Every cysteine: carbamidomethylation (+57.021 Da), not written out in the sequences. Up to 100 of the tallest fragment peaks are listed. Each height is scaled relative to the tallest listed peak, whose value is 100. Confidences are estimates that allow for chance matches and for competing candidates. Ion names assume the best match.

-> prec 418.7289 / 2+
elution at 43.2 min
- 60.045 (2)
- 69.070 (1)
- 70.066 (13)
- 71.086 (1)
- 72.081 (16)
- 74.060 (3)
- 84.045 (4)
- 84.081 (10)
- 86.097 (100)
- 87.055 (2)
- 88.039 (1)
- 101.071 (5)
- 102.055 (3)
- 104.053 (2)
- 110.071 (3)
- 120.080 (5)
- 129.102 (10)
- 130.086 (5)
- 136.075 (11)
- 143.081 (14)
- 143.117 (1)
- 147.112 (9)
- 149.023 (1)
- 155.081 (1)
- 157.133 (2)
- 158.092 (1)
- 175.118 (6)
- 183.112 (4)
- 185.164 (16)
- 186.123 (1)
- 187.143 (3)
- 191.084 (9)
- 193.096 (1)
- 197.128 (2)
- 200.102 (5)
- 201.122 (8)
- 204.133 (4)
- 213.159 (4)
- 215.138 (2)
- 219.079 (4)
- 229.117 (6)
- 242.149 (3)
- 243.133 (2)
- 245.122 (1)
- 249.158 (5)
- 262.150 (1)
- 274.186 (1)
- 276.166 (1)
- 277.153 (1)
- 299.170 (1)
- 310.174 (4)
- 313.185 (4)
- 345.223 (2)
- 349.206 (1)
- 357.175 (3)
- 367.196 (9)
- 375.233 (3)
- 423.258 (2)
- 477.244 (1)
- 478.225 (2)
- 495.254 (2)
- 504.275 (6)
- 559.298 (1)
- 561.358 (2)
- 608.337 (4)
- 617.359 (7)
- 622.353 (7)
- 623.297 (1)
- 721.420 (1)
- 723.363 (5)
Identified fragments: imm(Q-NH3) at 84.045 | imm(K-NH3) at 84.081 | imm(L/I) at 86.097 | imm(D) at 88.039 | imm(Q) at 101.071 | y(1)-H2O at 129.102 | y(1)-NH3 at 130.086 | imm(Y) at 136.075 | y(1) at 147.112 | y(2)-H2O at 186.123 | a(2) at 201.122 | y(2) at 204.133 | b(2) at 229.117 | int LQ at 242.149 | int DLQ at 357.175 | y(3) at 367.196 | y(4)-H2O at 477.244 | y(4)-NH3 at 478.225 | y(4) at 495.254 | y(5) at 608.337 | y(6) at 723.363
Best match: LDLQYGK, very high
Mods: none; Molecular formula: C38H61N9O12; Bonds covered: 6 of 6; From protein: Plectin b (LOC115567390, A0A671WSJ2); Protein positions: 632-638; Taxon: Sparus aurata; Measured neutral mass: 835.443 Da; Order taken from the database: none

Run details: This sample is of Sparus aurata origin. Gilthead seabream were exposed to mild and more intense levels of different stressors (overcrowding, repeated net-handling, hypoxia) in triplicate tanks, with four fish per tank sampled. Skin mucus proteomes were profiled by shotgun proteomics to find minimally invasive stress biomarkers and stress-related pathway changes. Experimental condition: material: skin mucus; treatment: hypoxia. Proteolysis: trypsin. The instrument in this experiment was Q Exactive.